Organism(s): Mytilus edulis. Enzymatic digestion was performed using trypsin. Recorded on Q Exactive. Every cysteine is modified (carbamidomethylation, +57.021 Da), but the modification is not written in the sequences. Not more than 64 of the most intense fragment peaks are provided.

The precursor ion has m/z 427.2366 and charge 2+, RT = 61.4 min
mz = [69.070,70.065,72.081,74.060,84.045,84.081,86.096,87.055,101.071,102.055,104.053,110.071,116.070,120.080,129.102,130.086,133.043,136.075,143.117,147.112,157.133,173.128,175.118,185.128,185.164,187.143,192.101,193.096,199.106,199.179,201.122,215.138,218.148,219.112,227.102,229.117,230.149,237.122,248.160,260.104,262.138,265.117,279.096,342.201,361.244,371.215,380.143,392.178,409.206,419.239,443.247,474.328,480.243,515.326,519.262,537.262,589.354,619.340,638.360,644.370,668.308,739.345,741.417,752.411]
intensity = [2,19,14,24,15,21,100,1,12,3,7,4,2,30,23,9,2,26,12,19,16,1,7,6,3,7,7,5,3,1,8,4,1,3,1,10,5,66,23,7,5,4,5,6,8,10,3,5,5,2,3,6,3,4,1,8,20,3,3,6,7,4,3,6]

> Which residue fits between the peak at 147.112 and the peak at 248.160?
Between the peaks lies a gap of 101.048, matching threonine (T), for which the residue mass is 101.048.

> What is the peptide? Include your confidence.
TYDLLTK
ID confidence: 99%

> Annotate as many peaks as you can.
| m/z | ion |
|---|---|
| 86.10 | L/I immonium |
| 237.12 | a2 |
| 136.08 | Y immonium |
| 74.06 | a1 |
| 129.10 | y1-H2O |
| 248.16 | y2 |
| 84.08 | K-NH3 immonium |
| 589.35 | y5 |
| 147.11 | y1 |
| 229.12 | DL internal |
| 130.09 | y1-NH3 |
| 361.24 | y3 |
| 201.12 | DL-CO internal |
| 187.14 | LT-CO internal |
| 474.33 | y4 |
| 752.41 | y6 |
| 342.20 | DLL internal |
| 392.18 | YDL internal |
| 230.15 | y2-H2O |
| 279.10 | YD internal |
| 215.14 | LT internal |
| 265.12 | b2 |
| 380.14 | b3 |
| 443.25 | DLLT internal |

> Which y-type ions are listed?
y1, y2, y3, y4, y5 and y6.